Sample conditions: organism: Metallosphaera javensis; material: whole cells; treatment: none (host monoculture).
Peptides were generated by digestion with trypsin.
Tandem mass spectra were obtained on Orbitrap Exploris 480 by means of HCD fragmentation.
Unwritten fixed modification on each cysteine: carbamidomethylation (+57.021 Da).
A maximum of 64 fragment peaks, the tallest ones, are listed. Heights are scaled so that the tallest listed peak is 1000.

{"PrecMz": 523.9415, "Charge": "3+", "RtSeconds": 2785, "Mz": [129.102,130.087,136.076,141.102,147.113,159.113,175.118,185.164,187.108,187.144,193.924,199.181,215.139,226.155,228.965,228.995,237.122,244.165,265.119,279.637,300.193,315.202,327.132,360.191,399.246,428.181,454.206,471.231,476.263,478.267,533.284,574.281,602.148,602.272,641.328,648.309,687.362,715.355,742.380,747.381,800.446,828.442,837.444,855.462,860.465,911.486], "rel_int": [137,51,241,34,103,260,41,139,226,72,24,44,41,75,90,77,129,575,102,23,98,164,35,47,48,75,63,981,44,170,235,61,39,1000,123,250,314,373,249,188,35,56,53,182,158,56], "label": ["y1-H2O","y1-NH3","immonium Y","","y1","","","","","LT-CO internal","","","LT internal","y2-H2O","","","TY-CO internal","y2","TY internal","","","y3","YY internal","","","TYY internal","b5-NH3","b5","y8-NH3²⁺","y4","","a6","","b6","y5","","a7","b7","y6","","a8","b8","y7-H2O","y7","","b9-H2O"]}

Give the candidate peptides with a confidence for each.
1) RAGADMILTYYAPK (confidence 99%)

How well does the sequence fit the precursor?
The theoretical value, m/z 523.9413, yields a relative error of +0.4 ppm.

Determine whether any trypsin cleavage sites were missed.
Cleavage was missed after R1, for a total of 1.